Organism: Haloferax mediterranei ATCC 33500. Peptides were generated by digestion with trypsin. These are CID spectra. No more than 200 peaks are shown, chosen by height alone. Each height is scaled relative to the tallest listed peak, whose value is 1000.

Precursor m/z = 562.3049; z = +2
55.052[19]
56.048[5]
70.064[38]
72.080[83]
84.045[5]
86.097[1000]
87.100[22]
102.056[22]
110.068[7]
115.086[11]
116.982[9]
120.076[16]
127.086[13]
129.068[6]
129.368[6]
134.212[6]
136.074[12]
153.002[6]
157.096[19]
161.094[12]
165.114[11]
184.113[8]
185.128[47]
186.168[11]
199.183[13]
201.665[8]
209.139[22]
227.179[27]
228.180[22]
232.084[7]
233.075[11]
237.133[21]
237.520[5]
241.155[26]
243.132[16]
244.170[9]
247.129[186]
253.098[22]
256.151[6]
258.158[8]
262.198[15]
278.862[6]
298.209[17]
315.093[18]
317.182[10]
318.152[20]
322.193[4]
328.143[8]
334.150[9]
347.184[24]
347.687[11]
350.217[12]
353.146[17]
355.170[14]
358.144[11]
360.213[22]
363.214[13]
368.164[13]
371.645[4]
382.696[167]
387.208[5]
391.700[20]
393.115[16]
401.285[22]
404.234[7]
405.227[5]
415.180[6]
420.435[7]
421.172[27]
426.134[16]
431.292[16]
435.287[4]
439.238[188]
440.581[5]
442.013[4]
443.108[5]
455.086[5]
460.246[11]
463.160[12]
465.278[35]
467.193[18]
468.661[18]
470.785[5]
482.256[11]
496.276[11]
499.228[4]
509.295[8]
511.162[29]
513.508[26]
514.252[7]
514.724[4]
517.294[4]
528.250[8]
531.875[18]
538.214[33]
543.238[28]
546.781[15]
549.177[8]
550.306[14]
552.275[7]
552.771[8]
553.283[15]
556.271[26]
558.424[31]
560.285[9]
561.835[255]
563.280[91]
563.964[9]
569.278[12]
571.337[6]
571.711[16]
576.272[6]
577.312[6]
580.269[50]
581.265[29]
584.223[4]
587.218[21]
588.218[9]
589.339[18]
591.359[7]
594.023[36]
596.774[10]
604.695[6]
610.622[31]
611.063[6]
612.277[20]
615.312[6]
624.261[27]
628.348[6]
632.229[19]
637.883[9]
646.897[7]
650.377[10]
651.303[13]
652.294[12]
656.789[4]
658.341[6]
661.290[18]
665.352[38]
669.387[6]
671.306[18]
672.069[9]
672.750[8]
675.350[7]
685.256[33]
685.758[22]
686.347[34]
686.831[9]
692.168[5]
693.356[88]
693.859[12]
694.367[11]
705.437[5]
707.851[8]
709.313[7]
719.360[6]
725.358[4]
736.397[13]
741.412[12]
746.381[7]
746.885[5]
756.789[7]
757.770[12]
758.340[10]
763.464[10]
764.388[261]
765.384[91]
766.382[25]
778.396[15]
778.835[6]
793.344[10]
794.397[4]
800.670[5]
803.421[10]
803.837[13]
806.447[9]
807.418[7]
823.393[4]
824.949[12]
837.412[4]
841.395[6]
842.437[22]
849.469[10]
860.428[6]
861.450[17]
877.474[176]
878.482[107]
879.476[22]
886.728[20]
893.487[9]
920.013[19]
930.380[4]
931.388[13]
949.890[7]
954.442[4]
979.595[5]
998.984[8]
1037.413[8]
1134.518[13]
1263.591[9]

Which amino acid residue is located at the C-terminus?
Residue: aspartate (D).

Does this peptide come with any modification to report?
No, none to report.

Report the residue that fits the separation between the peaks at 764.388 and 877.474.
They sit 113.086 apart, and that matches leucine or isoleucine (L/I) (residue mass 113.084).

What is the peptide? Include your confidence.
HVDDLLALLD
Match probability: 99%

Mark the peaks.
Imm-V	72.080
Imm-L/I	86.097
Imm-L/I isotope	87.100
Imm-H	110.068
internal LA	185.128
a2	209.139
b2	237.133
y2	247.129
internal LLA	298.209
b3-H2O	334.150
b6²⁺	347.184
b6²⁺ isotope	347.687
y3	360.213
b7²⁺	382.696
b8²⁺	439.238
b4	467.193
a5	552.275
b5	580.269
b6-H2O	675.350
b6	693.356
a7	736.397
b7-H2O	746.381
b7	764.388
b8	877.474
b8 isotope	878.482

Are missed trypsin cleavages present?
No site was missed.

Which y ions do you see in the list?
y2 and y3.